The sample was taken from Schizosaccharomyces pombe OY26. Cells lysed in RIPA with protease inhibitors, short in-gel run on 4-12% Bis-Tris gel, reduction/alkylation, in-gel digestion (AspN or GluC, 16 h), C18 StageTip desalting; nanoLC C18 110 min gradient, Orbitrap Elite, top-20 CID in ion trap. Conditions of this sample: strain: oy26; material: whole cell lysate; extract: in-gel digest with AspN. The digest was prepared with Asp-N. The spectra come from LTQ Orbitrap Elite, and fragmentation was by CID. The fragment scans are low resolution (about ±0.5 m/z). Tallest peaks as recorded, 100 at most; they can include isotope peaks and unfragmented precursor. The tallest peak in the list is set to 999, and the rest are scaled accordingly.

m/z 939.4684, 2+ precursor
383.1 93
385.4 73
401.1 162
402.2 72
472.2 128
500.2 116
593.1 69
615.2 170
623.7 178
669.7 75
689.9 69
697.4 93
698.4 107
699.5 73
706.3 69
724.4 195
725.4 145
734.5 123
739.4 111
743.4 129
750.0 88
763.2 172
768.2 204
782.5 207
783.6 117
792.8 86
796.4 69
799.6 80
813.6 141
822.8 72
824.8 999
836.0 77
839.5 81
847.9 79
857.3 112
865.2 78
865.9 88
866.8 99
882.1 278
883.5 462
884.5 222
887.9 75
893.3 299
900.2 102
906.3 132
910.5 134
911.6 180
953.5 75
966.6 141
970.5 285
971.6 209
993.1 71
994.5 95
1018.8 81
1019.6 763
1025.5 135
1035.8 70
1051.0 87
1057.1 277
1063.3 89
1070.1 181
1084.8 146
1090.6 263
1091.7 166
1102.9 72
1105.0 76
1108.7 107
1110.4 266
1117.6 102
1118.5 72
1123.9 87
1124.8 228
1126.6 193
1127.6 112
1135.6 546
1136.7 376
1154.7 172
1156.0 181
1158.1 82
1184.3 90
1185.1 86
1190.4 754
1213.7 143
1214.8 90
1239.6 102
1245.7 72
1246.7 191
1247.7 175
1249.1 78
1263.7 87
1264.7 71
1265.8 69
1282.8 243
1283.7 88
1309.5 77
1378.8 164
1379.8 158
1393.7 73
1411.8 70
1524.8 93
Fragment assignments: 724.4 is y(6), 910.5 is y(7), 1135.6 is y(9), 1263.7 is y(10), 1378.8 is y(11), 689.9 is y(11)++, 739.4 is y(12)++, 768.2 is y(13)++, 824.8 is y(14)++, 882.1 is y(15)++, 401.1 is b(4), 500.2 is b(5), 615.2 is b(6), 743.4 is b(7), 1154.7 is b(10), 1282.8 is b(11), 1411.8 is b(12), 1524.8 is b(13), 1117.6 is y(9)-H2O, 1245.7 is y(10)-H2O, 1246.7 is y(10)-NH3, 383.1 is b(4)-H2O, 1393.7 is b(12)-H2O, 472.2 is a(5), 1118.5 is y(9)-H2O isotope, 1136.7 is y(9) isotope, 1247.7 is y(10)-NH3 isotope, 1283.7 is b(11) isotope, 1379.8 is y(11) isotope
Possible sequences:
  DDIGVDQPKWKELTSF [almost certain]
PTMs: none
Chemical formula: C85H128N20O28
Mass error: +0.8 ppm
Protein match: Multifunctional protein ura1 (ura1, Q09794)
Protein positions: 1137-1152
Taxon: Schizosaccharomyces pombe
Precursor neutral mass: 1876.922 Da
Residues the ladder does not order: P8-K9, T14-F16